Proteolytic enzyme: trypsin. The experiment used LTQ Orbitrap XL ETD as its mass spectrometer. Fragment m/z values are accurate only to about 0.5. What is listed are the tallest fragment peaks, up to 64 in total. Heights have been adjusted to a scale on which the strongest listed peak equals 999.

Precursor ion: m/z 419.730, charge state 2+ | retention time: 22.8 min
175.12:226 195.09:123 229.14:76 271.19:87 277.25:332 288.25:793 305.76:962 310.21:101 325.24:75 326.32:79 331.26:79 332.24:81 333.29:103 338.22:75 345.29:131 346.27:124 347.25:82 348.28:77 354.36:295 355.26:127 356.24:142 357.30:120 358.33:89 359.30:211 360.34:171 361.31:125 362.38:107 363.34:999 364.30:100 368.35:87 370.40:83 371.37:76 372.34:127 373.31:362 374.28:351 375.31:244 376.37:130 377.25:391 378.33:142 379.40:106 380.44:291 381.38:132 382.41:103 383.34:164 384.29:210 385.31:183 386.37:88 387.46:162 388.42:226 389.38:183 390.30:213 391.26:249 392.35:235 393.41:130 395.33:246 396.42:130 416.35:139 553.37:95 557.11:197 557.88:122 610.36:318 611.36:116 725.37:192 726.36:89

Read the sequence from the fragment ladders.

Taking the precursor at m/z 419.730 with its charge of 2+, we get a neutral mass of 837.445 Da.

The y ions, taken from the C-terminus, build up from water plus a proton (19.018):
y1 175.12: +156.10 = R
y2 288.25: +113.13 = L/I
y3 359.30: +71.05 = A
y4 416.35: +57.05 = G
y5 553.37: +137.02 = H
y6 610.36: +56.99 = G
y7 725.37: +115.01 = D
The whole peptide (MH+) lies 113.08 above the last y ion, matching L/I

The spectrum matches IDGHGAIR, whose calculated mass is 837.446 Da. These steps cannot tell L from I.

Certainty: 0.99
Explained peaks:
y1	175.12
b2	229.14
y2-NH3	271.19
y5(2+)	277.25
y2	288.25
y6(2+)	305.76
y3	359.30
y7(2+)	363.34
y4	416.35
y5	553.37
y6	610.36
y6 iso1	611.36
y7	725.37
y7 iso1	726.36